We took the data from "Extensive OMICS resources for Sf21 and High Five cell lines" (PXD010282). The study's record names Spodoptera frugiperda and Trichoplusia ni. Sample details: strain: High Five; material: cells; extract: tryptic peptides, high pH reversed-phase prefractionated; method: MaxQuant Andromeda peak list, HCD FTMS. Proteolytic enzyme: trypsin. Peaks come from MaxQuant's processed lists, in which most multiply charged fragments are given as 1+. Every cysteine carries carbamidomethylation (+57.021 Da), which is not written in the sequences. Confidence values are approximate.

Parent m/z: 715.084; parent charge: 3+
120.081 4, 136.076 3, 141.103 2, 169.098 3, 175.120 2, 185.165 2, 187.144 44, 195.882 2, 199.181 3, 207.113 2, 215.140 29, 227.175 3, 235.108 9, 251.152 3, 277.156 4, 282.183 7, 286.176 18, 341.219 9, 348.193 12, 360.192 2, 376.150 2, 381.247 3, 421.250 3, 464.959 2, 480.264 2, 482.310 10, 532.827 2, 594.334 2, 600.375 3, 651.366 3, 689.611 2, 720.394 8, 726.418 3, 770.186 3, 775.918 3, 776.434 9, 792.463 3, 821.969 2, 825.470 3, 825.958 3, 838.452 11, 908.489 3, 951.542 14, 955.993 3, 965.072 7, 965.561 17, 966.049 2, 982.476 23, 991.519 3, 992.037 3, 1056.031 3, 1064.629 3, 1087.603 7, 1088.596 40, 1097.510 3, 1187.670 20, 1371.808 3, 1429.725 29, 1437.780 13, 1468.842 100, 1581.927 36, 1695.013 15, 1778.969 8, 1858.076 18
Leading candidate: TLAYILPAIVHINNQPPIR
Conf.: confident, 99%
Alternatives: n/a
PTMs: none | Formula: C100H163N27O25 | Cleavages seen: 12 of 18 | Order taken from the database: T1-L2, A8-I9, N13-Q15, P16-I18
Peaks accounted for:
  136.08 immonium Y
  141.10 PA-CO internal
  169.10 PA internal
  175.12 y1
  187.14 a2
  199.18 IL-CO internal
  207.11 AY-CO internal
  215.14 b2
  227.18 IL internal
  235.11 AY internal
  251.15 HI internal
  277.16 YI internal
  282.18 LPA internal
  286.18 b3
  348.19 LAY internal
  482.31 y4
  594.33 y10^2
  726.42 y13-NH3^2
  838.45 y7
  951.54 y8
  965.07 y17^2
  1088.60 y9
  1187.67 y10
  1371.81 y12
  1468.84 y13
  1581.93 y14
  1695.01 y15
  1858.08 y16